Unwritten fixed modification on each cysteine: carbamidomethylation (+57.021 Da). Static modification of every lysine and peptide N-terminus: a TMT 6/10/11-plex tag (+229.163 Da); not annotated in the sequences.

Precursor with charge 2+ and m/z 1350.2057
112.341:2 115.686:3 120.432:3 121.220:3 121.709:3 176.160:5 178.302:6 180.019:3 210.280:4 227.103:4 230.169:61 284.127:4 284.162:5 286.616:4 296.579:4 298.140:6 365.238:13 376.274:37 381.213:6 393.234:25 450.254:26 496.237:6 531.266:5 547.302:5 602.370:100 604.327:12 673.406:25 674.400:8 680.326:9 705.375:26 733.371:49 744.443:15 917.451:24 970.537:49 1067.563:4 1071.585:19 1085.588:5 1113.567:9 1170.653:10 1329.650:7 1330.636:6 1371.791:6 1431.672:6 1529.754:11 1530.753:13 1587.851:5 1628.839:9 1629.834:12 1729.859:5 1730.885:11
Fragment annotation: 227.10 = int EP, 230.17 = intact tag, 284.16 = int SPV, 298.14 = int PEA, 365.24 = a1, 376.27 = y1, 381.21 = int PSPV, 393.23 = b1, 450.25 = b2, 547.30 = b3, 602.37 = y3, 604.33 = b4, 673.41 = y4, 705.38 = a5, 733.37 = b5, 744.44 = y5, 917.45 = b7, 970.54 = y7, 1071.59 = y8, 1113.57 = b9, 1170.65 = y9, 1329.65 = b11, 1529.75 = b13, 1530.75 = b13 13C, 1628.84 = b14, 1629.83 = b14 13C
Proposed peptide: YGPGEPSPVSETVVTPEAAPEK, probability 99%
Formula: C115[13C]8H193N25[15N]2O40 | Theoretical neutral mass: 2698.4107 Da | Precursor error: -5.1 ppm | Matched intensity: 83% | Cleavages seen: 15 of 21 | Measured neutral mass: 2698.397 Da

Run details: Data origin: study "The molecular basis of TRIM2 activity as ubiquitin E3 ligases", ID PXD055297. Species in the dataset: Homo sapiens and Mus musculus. Experimental condition: method: TMT isobaric labelling, high pH reversed-phase fractionation, nanoLC-MS/MS DDA; fraction: fraction 7. Cleaved with trypsin. Fragment ions were generated by HCD.